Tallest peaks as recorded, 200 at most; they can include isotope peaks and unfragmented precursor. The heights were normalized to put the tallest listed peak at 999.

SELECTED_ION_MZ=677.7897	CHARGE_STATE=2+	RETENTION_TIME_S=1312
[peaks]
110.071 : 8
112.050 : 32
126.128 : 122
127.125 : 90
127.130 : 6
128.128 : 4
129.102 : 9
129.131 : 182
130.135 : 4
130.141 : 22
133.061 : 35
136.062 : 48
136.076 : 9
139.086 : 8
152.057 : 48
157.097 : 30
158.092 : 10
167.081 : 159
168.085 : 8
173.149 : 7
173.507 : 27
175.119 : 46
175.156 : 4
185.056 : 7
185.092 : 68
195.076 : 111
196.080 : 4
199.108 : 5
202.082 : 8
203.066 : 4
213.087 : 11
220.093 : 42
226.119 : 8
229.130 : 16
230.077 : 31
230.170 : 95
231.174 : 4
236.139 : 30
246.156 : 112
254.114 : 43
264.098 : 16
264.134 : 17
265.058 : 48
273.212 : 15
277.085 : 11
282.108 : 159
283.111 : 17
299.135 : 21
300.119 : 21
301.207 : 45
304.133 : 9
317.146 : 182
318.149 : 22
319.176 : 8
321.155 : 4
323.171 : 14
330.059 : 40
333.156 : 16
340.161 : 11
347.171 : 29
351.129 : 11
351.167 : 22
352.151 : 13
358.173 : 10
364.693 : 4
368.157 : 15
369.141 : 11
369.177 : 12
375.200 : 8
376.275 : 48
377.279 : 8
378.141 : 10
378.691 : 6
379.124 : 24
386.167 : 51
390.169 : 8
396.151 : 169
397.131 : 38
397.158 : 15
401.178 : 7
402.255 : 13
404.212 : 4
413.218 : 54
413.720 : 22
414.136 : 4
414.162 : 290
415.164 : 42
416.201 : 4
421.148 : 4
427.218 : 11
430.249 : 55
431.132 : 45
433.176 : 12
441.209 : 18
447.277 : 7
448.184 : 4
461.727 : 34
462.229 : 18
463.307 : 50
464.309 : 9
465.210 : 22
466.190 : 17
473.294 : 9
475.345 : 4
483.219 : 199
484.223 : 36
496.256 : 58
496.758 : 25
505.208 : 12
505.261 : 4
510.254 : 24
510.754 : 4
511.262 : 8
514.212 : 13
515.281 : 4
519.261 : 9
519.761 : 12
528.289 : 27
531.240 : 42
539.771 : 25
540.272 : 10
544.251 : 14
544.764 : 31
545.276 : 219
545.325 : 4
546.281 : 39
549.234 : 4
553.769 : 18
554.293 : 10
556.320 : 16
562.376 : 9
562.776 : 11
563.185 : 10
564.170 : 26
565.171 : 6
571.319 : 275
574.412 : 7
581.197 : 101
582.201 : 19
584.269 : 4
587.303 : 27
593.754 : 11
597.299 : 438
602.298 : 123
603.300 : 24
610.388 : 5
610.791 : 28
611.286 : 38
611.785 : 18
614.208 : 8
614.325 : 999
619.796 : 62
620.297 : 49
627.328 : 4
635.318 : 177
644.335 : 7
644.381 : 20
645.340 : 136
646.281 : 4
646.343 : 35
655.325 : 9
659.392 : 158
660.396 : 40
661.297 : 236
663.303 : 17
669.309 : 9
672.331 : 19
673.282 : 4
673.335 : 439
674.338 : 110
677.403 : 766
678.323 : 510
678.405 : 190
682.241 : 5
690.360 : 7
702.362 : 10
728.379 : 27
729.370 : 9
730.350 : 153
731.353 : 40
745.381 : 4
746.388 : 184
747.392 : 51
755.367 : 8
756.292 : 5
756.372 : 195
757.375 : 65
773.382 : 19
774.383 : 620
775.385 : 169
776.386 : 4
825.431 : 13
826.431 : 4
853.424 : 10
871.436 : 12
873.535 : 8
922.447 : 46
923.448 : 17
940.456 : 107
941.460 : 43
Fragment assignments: 133.061 = y1; 220.093 = y2; 317.146 = y3; 581.197 = y5; 682.241 = y6; 301.207 = b1; 430.249 = b2; 545.276 = b3; 602.298 = b4; 673.335 = b5; 774.383 = b6; 871.436 = b7; 202.082 = y2-H2O; 203.066 = y2-NH3; 299.135 = y3-H2O; 300.119 = y3-NH3; 386.167 = y4-H3PO4; 483.219 = y5-H3PO4; 563.185 = y5-H2O; 564.170 = y5-NH3; 584.269 = y6-H3PO4; 655.325 = b5-H2O; 756.372 = b6-H2O; 853.424 = b7-H2O; 940.456 = b8-H3PO4; 273.212 = a1; 402.255 = a2; 645.340 = a5; 746.388 = a6; 230.170 = intact tag; 126.128 = reporter ion; 127.125 = reporter ion; 127.130 = reporter ion; 128.128 = reporter ion; 129.131 = reporter ion; 130.135 = reporter ion; 130.141 = reporter ion; 231.174 = intact tag isotope; 318.149 = y3 isotope; 484.223 = y5-H3PO4 isotope; 546.281 = b3 isotope; 565.171 = y5-NH3 isotope; 582.201 = y5 isotope; 603.300 = b4 isotope; 646.343 = a5 isotope; 674.338 = b5 isotope; 747.392 = a6 isotope; 757.375 = b6-H2O isotope; 775.385 = b6 isotope; 776.386 = b6 2nd isotope; 941.460 = b8-H3PO4 isotope
Proposed sequence: (tmt)-AEDGATPS(ph)PSN
Estimated probability: 0.99
Monoisotopic mass: 1353.5652 Da; Error: -0.3 ppm; From protein: Myristoylated alanine-rich C-kinase substrate (MARCKS, P29966); Position in protein: 138-148; Precursor neutral mass: 1353.565 Da; Peptide ends: one end was not made by the enzyme; Order taken from the database: none

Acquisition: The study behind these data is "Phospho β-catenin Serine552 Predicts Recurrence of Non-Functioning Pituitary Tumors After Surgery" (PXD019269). Species of origin: Homo sapiens. Conditions of this sample: material: pituitary tumour tissue; clinical group: non-functioning pituitary tumour; extract: TiO2 phosphopeptide enrichment; tmt channels: non-invasive/non-recurrent (126), invasive (127, 129), recurrent (130); fraction: bRPLC fraction 7. Digestion was done with trypsin. Run on LTQ Orbitrap, fragmented with HCD.